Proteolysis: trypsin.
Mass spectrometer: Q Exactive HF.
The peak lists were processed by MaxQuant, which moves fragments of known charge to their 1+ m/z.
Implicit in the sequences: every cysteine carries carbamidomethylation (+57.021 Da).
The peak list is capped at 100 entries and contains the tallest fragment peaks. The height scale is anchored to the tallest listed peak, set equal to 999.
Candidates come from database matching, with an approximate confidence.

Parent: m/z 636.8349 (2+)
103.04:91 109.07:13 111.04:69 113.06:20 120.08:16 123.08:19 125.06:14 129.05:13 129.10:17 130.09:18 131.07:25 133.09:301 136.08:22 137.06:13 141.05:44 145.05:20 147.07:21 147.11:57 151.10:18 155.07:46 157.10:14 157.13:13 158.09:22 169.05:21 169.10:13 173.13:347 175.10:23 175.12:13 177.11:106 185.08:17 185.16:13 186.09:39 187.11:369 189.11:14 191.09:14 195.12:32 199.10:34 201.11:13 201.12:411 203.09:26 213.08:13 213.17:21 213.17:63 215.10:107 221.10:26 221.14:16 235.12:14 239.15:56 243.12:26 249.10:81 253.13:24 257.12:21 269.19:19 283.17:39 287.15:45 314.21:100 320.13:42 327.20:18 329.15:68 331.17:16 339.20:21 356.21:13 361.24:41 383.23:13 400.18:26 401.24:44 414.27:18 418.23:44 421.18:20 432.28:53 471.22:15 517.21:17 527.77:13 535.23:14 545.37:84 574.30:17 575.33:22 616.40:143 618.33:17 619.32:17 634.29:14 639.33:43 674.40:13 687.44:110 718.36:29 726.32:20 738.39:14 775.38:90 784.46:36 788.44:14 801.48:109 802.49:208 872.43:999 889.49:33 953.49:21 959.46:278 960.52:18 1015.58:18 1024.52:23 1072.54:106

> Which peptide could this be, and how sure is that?
1. SILSPGGSCGPIK (99%)

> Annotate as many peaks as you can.
- y1-H2O, 129.10
- y1-NH3, 130.09
- y1, 147.11
- a2, 173.13
- b2, 201.12
- b3, 314.21
- b4-H2O, 383.23
- b4, 401.24
- y4, 414.27
- y11-H2O++, 527.77
- y5, 574.30
- y7, 718.36
- y8, 775.38
- y9, 872.43
- y10, 959.46
- y11, 1072.54

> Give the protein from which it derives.
General transcription factor II-I (GTF2I, P78347), residues 207 to 219.

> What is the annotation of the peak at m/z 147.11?
Assignment for m/z 147.11: y1, i.e. the last residue (K), charge 1+.

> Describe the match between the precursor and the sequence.
m/z (calc) = 636.8345; error = +0.7 ppm.

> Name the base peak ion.
The peak at m/z 872.43 is the ion y9, which here means the last 9 residues (PGGSCGPIK), charge 1+.